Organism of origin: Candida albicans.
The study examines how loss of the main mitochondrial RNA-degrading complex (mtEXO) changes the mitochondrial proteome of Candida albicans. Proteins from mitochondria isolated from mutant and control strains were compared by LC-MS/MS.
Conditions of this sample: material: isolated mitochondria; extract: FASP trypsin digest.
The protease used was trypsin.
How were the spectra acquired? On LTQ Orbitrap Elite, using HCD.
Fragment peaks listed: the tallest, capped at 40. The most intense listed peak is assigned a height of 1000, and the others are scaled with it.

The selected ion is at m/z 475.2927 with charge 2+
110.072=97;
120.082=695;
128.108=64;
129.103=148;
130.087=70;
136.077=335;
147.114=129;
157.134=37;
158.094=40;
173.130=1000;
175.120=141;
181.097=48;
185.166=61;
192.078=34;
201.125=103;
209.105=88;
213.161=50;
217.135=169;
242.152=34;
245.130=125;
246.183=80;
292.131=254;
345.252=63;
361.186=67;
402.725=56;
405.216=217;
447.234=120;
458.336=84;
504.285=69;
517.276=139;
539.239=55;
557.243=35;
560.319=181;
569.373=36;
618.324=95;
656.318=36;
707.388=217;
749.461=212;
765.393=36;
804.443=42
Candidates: {"SIYQLVVK": "99%"}
Chemical formula: C45H76N10O12
Calculated mass: 948.5644 Da
Error: +6.8 ppm
Explained intensity: 46%
Bond coverage: 5 of 7
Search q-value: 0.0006
Protein match: Rho GDP-dissociation inhibitor (RDI1, Q5AND4)
Protein positions: 108-115
Organism: Candida albicans
Residues the ladder does not order: S1-I2, Y3-Q4
Matched peaks:
  173.130 a2
  136.077 immonium Y
  405.216 internal IYQ
  749.461 y6
  129.103 y1-H2O
  147.114 y1
  201.125 b2
  458.336 y4
  246.183 y2
  130.087 y1-NH3
  504.285 internal YQLV
  345.252 y3
  569.373 y5-NH3
Further peaks fit a co-eluting peptide: FPFIANSR [z=2] - y1 175.120, b2 245.130, y4 447.234, y5 560.319, y6 707.388, y7 804.443